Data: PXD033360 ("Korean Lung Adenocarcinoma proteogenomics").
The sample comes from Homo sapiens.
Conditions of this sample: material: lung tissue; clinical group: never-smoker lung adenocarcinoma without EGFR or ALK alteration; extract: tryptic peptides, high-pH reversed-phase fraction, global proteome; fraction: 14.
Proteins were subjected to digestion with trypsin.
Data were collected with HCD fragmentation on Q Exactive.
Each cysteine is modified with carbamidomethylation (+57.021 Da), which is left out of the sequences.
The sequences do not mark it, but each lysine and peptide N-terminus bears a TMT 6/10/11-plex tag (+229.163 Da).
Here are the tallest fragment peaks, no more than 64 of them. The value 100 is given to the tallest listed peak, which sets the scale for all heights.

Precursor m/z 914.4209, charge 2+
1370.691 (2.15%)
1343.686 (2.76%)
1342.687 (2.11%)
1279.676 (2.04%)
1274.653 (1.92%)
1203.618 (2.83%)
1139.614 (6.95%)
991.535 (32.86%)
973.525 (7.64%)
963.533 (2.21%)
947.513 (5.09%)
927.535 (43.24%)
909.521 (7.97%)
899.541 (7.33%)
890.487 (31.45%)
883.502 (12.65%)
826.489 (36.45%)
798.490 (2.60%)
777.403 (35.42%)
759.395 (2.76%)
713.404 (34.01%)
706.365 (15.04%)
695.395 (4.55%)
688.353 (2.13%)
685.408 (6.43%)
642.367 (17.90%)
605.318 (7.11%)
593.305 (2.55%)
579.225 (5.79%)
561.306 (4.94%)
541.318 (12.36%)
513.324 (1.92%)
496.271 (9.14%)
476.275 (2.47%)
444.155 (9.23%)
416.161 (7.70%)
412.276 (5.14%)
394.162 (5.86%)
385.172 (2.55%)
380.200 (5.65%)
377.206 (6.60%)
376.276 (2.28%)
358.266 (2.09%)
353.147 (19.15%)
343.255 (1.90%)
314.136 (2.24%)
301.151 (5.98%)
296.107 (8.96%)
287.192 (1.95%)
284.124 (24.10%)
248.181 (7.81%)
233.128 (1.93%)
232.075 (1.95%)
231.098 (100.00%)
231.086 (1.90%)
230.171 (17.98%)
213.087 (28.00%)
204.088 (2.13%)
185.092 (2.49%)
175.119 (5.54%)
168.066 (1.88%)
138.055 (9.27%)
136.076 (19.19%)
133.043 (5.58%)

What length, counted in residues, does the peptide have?
A total of 14 residues.

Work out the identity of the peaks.
231.098 -> y2, 394.162 -> y3, 377.206 -> b1, 476.275 -> b2, 605.318 -> b3, 706.365 -> b4, 777.403 -> b5, 890.487 -> b6, 991.535 -> b7, 1203.618 -> b9, 1274.653 -> b10, 213.087 -> y2-H2O, 412.276 -> b2-CH4SO, 541.318 -> b3-CH4SO, 642.367 -> b4-CH4SO, 688.353 -> b4-H2O, 713.404 -> b5-CH4SO, 759.395 -> b5-H2O, 826.489 -> b6-CH4SO, 927.535 -> b7-CH4SO, 973.525 -> b7-H2O, 1139.614 -> b9-CH4SO, 1370.691 -> b11-CH4SO, 232.075 -> internal AC, 284.124 -> internal PDA, 314.136 -> internal TPD, 385.172 -> internal TPDA, 444.155 -> internal PDAC, 133.043 -> imm. C(cam), 136.076 -> imm. Y, 230.171 -> cleaved tag

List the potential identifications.
* M[+15.9949]VETALTPDACYPD (99%)

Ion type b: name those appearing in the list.
b1, b2, b3, b4, b5, b6, b7, b9 and b10.

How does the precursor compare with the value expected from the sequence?
Theoretical m/z 914.4207; mass error +0.2 ppm.